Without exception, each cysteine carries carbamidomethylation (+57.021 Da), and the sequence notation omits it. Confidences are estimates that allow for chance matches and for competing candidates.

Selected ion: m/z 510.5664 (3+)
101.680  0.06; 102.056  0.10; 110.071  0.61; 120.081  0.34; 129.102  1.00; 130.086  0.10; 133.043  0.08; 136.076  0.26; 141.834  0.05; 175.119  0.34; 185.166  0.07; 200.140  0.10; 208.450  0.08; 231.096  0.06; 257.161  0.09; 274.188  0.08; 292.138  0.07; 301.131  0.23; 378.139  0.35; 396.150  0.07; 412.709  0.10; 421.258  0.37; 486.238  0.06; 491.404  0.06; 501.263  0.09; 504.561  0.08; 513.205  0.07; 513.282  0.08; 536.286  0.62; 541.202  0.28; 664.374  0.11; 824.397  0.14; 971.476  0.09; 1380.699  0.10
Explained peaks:
y1 +R 175.119
y2 +V 274.188
y3 +F 421.258
y4 +D 536.286
y5 +K 664.374
y6 +C 824.397
y6^2+ 412.709
y7 +F 971.476
y7^2+ 486.238
b3 +EEH 396.150
y2-NH3 257.161
b3-H2O 378.139
b4-H2O 541.202
a1 102.056
a2 231.096
precursor-H2O^3+ 504.561
int(HY) 301.131
immonium H 110.071
immonium F 120.081
immonium C(cam) 133.043
immonium Y 136.076
Assignment: EEHYFCKDFVR (confidence 0.99)
Calculated monoisotopic mass: 1528.6769 Da
Precursor error: +0.3 ppm
Share of listed intensity explained: 70%
Bond coverage: 8 of 10
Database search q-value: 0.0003
Residues whose order the peaks leave open: E1-H3

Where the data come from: This sample is of Homo sapiens origin. Biopsies homogenised in RIPA with inhibitors; pools of five per outcome separated by SDS-PAGE, lanes cut into horizontal slices, in-gel reduction, alkylation and trypsin digestion; nano-UHPLC-MS/MS on Q Exactive HF, label-free. Sample conditions: run type: fraction series; material: kidney cortex biopsy, pooled; fraction: gel slice 19. The peptides result from digestion with trypsin. The measurements were made on Q Exactive HF.